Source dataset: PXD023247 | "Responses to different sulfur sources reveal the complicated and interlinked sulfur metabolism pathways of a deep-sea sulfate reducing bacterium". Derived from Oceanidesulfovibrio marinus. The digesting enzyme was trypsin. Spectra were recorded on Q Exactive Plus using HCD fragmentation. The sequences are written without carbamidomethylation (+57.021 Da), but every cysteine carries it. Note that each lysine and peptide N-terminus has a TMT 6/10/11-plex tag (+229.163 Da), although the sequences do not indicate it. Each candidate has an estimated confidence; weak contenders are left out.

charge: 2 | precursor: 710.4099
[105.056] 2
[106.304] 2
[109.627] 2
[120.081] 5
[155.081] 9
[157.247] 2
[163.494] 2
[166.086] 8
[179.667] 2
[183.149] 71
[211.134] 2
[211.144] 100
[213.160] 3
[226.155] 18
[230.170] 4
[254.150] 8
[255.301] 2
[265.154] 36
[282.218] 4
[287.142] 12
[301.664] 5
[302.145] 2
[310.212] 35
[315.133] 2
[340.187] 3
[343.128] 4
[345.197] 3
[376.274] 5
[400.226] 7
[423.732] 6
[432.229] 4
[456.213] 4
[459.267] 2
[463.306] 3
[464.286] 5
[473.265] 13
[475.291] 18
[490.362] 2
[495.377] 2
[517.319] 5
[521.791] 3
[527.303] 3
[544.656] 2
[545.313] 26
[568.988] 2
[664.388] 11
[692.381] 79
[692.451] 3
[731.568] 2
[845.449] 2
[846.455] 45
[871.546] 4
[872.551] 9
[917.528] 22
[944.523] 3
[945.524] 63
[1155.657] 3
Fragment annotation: 120.081 (imm F) | 155.081 (internal PG) | 166.086 (y1) | 183.149 (internal PI-28) | 211.144 (internal PI) | 213.160 (internal IV) | 230.170 (intact tag) | 254.150 (internal PGV) | 265.154 (y2) | 310.212 (internal VPI) | 345.197 (b1) | 432.229 (b2) | 464.286 (internal PGVPI) | 475.291 (y4) | 517.319 (a3) | 527.303 (b3-18) | 545.313 (b3) | 664.388 (a4) | 692.381 (b4) | 846.455 (b6) | 917.528 (a7) | 945.524 (b7) | 1155.657 (b9)
Proposed peptide: DSLFPGVPIVF
Posterior probability: 99%
Other candidates: none
PTMs: only the fixed ones | Chemical formula: C67[13C]4H107N12[15N]O17 | Theoretical neutral mass: 1418.8012 Da | Intensity explained: 80% | Cleavages seen: 8 of 10 | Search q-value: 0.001 | Order not shown by the fragments: P5-G6, P8-I9